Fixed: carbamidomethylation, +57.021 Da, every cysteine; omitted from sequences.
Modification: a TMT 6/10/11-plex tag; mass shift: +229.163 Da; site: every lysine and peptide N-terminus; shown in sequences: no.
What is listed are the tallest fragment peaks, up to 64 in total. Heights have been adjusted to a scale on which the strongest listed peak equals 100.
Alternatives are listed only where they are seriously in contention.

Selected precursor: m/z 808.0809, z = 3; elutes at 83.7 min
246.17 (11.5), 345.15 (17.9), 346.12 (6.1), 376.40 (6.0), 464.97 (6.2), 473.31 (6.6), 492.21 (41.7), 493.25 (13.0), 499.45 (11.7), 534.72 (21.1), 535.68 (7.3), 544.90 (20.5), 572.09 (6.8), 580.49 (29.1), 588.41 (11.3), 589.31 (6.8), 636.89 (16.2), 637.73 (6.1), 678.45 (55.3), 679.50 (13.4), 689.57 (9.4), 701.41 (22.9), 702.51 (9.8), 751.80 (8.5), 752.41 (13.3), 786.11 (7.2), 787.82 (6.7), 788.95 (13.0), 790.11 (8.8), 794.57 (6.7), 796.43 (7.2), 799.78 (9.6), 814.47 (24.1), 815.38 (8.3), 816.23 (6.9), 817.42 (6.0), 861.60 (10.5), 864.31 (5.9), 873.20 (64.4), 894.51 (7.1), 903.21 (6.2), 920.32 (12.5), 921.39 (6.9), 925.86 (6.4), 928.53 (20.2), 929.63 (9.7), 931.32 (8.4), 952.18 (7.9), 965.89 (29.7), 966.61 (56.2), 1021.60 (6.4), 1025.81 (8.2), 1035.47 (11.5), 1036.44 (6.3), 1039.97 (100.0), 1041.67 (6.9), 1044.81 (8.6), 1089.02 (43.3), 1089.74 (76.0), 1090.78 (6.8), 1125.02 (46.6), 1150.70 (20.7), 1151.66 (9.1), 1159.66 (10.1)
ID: ETQILNCALDDIEWFVAR - almost certain
Formula: C105[13C]4H169N26[15N]O33S; Error: +0.3 ppm; Matched intensity: 64%; Bonds covered: 14 of 17; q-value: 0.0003; Protein match: Epidermal growth factor receptor kinase substrate 8-like protein 2 (EPS8L2, Q9H6S3); Residues: 255-272; Species: Homo sapiens; Observed mass: 2421.221 Da; Order taken from the database: E1-Q3, I12-E13
What each peak is: 246.17 is y2, 345.15 is y3, 492.21 is y4, 493.25 is y4 isotope, 544.90 is b7++, 580.49 is b8++, 588.41 is b3, 636.89 is b9++, 678.45 is y5, 679.50 is y5 isotope, 701.41 is b4, 702.51 is b4 isotope, 751.80 is b11++, 814.47 is b5, 815.38 is b5 isotope, 861.60 is y14++, 873.20 is b13++, 920.32 is y7, 921.39 is y7 isotope, 928.53 is b6, 929.63 is b6 isotope, 965.89 is b14++, 1035.47 is y8, 1036.44 is y8 isotope, 1039.97 is b15++, 1089.02 is b16++, 1125.02 is b17++, 1150.70 is y9, 1151.66 is y9 isotope, 1159.66 is b8

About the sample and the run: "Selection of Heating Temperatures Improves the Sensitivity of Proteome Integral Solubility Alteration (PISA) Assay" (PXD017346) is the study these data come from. The biological material was derived from Homo sapiens. Lysates reduced (TCEP), alkylated (iodoacetamide), SP3 on-bead Lys-C/trypsin digestion, TMT labelling, pooling, high-pH reversed-phase fractionation into 24 fractions; LC-MS/MS with FAIMS on Orbitrap Fusion. The digesting enzyme was trypsin. How were the spectra acquired? On Orbitrap Fusion, using CID. Low-resolution MS/MS; allow 0.5 m/z on fragment masses.